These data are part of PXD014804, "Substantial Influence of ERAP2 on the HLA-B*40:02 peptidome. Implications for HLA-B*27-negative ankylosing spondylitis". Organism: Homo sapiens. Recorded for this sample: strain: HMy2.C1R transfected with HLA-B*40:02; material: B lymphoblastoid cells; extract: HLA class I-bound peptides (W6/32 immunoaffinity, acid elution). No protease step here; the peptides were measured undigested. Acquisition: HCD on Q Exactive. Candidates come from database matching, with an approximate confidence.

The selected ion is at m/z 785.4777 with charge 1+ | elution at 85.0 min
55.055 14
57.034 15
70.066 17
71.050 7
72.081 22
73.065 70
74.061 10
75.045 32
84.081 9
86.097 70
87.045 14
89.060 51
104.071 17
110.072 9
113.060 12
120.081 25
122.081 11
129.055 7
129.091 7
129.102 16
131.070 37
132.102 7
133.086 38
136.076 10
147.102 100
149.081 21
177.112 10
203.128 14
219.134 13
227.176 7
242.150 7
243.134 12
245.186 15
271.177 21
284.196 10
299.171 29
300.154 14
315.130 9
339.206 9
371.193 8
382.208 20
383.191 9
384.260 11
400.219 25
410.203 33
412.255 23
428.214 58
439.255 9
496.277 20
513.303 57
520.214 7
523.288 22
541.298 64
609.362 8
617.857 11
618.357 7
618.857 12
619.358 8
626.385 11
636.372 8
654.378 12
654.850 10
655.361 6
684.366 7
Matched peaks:
ion	m/z
y1	132.102
y2	245.186
b2	242.150
b3	299.171
b4	428.214
b5	541.298
b6	654.378
y2-H2O	227.176
y6-NH3	655.361
b4-H2O	410.203
b5-H2O	523.288
b6-H2O	636.372
a3	271.177
a4	400.219
a5	513.303
a6	626.385
GEL internal	300.154
QGE internal	315.130
L/I immonium	86.097
Likeliest peptide: LQGELIL
Assignment confidence: 75%
Runners-up: IEGAGILL (10%); something unlisted (15%)
More than one peptide fits the precursor and some of the fragments.
Observed mass: 784.470 Da